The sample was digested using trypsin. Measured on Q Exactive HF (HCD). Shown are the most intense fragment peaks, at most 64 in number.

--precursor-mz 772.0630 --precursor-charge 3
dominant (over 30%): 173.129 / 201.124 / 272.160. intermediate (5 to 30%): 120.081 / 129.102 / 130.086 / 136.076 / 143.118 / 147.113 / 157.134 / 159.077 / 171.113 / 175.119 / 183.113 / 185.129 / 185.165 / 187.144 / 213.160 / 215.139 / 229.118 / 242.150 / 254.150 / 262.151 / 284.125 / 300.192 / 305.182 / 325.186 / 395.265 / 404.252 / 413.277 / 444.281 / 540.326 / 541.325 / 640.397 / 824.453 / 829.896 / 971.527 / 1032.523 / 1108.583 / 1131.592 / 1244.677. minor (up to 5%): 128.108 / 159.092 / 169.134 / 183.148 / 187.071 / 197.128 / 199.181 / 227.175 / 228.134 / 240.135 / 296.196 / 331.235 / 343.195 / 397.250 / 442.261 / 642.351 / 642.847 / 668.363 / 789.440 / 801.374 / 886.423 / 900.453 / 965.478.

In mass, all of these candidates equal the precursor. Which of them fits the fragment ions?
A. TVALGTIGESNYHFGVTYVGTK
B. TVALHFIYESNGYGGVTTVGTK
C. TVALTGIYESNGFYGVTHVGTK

A. Per candidate, the matched b and y ions number 12 for A, 6 for B and 10 for C.

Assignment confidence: high, 99%
Peak labels: imm(F) = 120.081, y1-18 = 129.102, y1-17 = 130.086, imm(Y) = 136.076, VA-28 internal = 143.118, y1 = 147.113, AL-28 internal = 157.134, GT internal = 159.077, VA internal = 171.113, a2 = 173.129, b2-18 = 183.113, AL internal = 185.129, GE internal = 187.071, TI-28 internal = 187.144, TI-18 internal = 197.128, b2 = 201.124, TI internal = 215.139, ALG internal = 242.150, b3-18 = 254.150, b3 = 272.160, y3 = 305.182, ALGT internal = 343.195, y4 = 404.252, b5 = 442.261, y6 = 668.363, y8 = 824.453, y15^2+ = 829.896, y18^2+ = 965.478, y9 = 971.527, y10 = 1108.583